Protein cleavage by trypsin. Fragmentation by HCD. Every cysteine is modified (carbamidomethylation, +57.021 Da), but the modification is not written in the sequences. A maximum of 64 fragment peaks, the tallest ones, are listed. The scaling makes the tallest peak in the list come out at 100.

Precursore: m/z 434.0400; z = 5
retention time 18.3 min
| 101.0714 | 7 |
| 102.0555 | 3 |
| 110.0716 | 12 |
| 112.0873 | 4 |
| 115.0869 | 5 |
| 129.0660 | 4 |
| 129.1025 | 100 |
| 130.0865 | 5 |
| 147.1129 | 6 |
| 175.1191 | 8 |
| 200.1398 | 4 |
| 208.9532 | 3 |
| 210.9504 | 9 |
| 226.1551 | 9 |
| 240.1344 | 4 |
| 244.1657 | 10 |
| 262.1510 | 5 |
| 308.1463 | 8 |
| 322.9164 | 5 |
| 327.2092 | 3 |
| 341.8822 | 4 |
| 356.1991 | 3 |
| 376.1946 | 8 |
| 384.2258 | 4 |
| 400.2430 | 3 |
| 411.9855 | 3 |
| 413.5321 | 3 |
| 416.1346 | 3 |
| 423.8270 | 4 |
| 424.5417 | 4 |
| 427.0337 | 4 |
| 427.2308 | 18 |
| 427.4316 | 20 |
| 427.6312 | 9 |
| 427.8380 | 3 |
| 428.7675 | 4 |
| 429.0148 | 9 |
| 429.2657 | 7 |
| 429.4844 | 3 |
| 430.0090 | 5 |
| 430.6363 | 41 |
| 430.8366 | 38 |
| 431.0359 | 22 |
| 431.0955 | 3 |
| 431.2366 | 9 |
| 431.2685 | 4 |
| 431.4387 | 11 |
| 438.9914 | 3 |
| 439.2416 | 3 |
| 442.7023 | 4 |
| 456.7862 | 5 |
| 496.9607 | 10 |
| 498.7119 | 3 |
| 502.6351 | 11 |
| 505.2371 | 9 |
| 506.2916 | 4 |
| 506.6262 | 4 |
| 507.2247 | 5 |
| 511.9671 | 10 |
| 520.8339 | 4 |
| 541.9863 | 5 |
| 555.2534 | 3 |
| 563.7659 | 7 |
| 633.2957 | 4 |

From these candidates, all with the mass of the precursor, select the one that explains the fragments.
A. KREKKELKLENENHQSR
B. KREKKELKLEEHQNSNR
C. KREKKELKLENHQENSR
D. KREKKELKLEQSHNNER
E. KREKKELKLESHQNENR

C.

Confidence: 99%
Marked peaks: 101.0714 imm Q | 102.0555 imm E | 110.0716 imm H | 112.0873 imm R-NH3 | 175.1191 y1 | 262.1510 y2 | 308.1463 y5-H2O^2 | 327.2092 b5-NH3^2 | 376.1946 y3 | 400.2430 b6^2 | 430.6363 precursor-NH3^5 | 430.8366 precursor-NH3^5 13C | 431.0359 precursor-NH3^5 13C2 | 431.2366 precursor-NH3^5 13C3 | 442.7023 y7^2 | 456.7862 b7^2 | 498.7119 y8-NH3^2 | 505.2371 y4 | 507.2247 y8^2 | 511.9671 b12^3 | 520.8339 b8^2 | 555.2534 y9-NH3^2 | 563.7659 y9^2 | 633.2957 y5